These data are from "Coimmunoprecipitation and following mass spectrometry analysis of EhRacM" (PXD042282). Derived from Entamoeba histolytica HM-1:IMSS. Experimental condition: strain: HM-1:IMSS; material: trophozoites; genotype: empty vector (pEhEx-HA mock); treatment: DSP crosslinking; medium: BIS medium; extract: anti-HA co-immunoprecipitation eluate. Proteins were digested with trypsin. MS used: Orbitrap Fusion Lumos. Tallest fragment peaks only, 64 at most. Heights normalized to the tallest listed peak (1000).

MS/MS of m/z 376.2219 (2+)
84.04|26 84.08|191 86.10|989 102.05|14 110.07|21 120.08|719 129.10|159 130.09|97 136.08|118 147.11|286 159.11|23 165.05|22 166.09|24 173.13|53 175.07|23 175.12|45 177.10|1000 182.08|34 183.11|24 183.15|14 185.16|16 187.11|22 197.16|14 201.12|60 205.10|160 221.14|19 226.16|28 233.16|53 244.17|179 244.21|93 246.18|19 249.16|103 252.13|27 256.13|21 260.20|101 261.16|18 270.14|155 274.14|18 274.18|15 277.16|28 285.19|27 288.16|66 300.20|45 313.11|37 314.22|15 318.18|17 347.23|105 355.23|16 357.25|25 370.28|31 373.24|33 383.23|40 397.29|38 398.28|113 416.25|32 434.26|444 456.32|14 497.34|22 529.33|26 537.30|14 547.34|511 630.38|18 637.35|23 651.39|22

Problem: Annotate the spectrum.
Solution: [(147.11, "y1 +K"), (260.20, "y2 +I"), (347.23, "y3 +S"), (434.26, "y4 +S"), (547.34, "y5 +I"), (274.18, "y5++"), (205.10, "b2 +GF"), (318.18, "b3 +I"), (129.10, "y1-H2O"), (130.09, "y1-NH3"), (416.25, "y4-H2O"), (529.33, "y5-H2O"), (177.10, "a2"), (173.13, "IS-CO internal"), (175.07, "SS internal"), (183.11, "IS-H2O internal"), (201.12, "IS internal"), (233.16, "FI-CO internal"), (261.16, "FI internal"), (270.14, "ISS-H2O internal"), (288.16, "ISS internal"), (84.08, "imm(K-NH3)"), (86.10, "imm(L/I)"), (120.08, "imm(F)")]

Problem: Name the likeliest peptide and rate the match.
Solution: GFISSIK
Chance of being right: 0.98
Other possibilities: n/a

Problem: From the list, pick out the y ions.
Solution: y1, y2, y3, y4 and y5.

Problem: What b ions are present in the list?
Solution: b2 and b3.

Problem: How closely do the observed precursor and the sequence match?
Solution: A theoretical m/z of 376.2211 puts the error at +2.2 ppm.

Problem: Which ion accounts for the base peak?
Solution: m/z 177.10 is a2: the first 2 residues (GF), charge 1+, minus CO.